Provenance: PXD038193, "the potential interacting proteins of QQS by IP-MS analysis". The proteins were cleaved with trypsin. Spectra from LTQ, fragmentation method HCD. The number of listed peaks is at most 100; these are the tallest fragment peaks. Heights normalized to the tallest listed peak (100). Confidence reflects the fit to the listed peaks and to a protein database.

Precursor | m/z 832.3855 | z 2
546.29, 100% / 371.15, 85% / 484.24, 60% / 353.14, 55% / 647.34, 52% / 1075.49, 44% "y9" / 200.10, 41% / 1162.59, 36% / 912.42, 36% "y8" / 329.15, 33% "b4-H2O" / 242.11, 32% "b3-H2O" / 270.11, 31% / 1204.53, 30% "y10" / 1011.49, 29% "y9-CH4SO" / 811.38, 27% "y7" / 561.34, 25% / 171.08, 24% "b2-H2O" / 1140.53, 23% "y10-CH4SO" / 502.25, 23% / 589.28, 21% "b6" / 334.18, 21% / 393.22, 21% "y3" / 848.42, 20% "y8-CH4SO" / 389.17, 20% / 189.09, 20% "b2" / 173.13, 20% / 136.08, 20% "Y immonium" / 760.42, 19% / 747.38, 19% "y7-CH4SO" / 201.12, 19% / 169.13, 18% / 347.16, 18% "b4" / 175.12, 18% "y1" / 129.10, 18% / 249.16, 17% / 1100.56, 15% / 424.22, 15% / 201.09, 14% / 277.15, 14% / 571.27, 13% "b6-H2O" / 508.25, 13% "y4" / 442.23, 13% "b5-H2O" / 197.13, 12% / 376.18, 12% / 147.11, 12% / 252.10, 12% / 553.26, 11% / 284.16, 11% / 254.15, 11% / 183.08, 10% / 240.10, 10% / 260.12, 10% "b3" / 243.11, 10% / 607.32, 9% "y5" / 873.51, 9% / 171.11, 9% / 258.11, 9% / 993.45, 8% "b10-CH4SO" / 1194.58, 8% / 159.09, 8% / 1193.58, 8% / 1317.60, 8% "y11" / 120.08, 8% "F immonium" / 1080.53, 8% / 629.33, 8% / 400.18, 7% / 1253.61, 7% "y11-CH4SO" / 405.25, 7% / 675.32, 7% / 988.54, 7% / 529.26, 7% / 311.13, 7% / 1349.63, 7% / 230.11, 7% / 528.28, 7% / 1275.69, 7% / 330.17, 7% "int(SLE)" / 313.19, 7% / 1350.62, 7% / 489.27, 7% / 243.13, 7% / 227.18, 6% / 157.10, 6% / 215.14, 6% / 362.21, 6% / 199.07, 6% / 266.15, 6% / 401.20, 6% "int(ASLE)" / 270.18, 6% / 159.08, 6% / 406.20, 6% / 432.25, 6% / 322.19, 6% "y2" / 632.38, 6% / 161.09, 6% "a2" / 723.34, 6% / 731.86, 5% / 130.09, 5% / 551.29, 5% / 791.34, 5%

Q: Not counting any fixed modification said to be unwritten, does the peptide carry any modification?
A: Yes (oxidation on M10).

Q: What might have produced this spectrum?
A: STASLEYTGM[+15.9949]VDAFR (secure)

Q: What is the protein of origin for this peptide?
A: Mitochondrial adenine nucleotide transporter ADNT1 (ADNT1, O04619), residues 290 to 304; the same sequence is also encoded elsewhere (other genes: 1).

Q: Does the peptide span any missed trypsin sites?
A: Zero missed sites.

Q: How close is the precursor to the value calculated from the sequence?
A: The mass error is +0.3 ppm, as the calculated m/z is 832.3852.